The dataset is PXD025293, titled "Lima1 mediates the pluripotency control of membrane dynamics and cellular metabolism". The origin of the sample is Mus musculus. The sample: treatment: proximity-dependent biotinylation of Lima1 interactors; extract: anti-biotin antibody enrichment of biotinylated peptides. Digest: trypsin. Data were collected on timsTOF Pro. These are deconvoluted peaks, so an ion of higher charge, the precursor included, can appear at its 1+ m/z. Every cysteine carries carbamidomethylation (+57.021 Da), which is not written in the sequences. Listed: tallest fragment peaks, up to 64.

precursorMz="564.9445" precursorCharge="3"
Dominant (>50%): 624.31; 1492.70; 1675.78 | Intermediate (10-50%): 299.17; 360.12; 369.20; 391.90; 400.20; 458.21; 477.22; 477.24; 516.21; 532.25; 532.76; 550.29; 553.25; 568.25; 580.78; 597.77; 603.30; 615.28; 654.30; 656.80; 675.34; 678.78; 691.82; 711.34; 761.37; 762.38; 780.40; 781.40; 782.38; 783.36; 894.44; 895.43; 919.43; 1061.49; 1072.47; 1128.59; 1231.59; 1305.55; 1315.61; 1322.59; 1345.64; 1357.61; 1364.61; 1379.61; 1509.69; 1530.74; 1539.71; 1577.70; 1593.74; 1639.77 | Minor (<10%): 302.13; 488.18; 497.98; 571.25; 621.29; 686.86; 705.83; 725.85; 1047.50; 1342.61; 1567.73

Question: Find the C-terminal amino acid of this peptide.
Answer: It is lysine (K).

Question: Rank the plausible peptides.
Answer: VTLGQAGM[Oxidation]HATYYHK [99%]

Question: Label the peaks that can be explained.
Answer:
711.34 y(5)
782.38 y(6)
597.77 y(10)^2+
1322.59 y(11)
1379.61 y(12)
1492.70 y(13)
1593.74 y(14)
1315.61 y(12)-CH4SO
615.28 b(12)-NH3^2+
299.17 internal LGQ

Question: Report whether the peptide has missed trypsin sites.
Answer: No, none.

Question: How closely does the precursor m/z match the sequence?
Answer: The mass error is +1.6 ppm, as the calculated m/z is 564.9436.